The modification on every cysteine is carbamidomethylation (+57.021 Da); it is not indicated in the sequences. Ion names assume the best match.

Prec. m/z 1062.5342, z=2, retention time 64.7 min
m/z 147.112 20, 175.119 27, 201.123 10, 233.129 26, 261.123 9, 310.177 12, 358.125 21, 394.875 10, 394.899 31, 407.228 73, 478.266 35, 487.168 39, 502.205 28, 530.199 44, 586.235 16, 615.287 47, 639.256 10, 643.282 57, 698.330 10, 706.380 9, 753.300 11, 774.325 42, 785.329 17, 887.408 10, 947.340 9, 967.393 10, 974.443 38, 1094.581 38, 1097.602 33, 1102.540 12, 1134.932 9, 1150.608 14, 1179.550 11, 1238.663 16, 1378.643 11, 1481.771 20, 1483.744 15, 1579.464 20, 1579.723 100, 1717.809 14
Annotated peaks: 407.228 y_3, 643.282 b_6, 615.287 a_6, 530.199 b_5, 774.325 b_7, 974.443 b_9, 478.266 y_4, 502.205 a_5, 147.112 y_1, 1481.771 y_13, 1150.608 y_10, 1717.809 b_16, 310.177 y_2, 887.408 b_8, 706.380 y_6
Best match: YGGDHIMLSPFTVEVAPYK (0.90)
Chemical formula: C99H146N22O28S
Matched intensity: 47%
Bonds covered: 10 of 18
Measured neutral mass: 2123.054 Da
Order not shown by the fragments: Y1-H5, P10-V13, E14-V15

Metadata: The sample material stems from Schistosoma mansoni. Experimental condition: material: esophageal fragment; time: adult, 45 days after mouse infection. Digestion protease: trypsin.